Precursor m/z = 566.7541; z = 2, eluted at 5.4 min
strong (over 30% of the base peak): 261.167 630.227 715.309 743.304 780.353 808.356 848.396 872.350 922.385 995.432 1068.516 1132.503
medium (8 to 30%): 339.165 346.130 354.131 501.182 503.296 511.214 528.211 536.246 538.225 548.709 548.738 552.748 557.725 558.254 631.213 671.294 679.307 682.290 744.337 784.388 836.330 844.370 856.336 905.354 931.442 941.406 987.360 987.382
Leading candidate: HM(ox)SEELENK, 99%
Mods: oxidation on M2
Elemental formula: C45H73N13O19S
Theoretical neutral mass: 1131.4866 Da
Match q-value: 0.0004
Measured neutral mass: 1131.494 Da
Stretches of unproven order: S3-E4, N8-K9
Ion assignments:
  1132.503 prec
  848.396 y7
  872.350 b7
  743.304 b6
  630.227 b5
  995.432 y8
  715.309 a6
  931.442 y8-CH4SO
  501.182 b4
  679.307 b6-CH4SO
  744.337 y6-NH3

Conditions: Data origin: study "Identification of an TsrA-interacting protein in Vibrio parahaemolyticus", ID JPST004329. Sample details: organism: Vibrio parahaemolyticus; strain: RIMD2210633. Digestion protease: trypsin.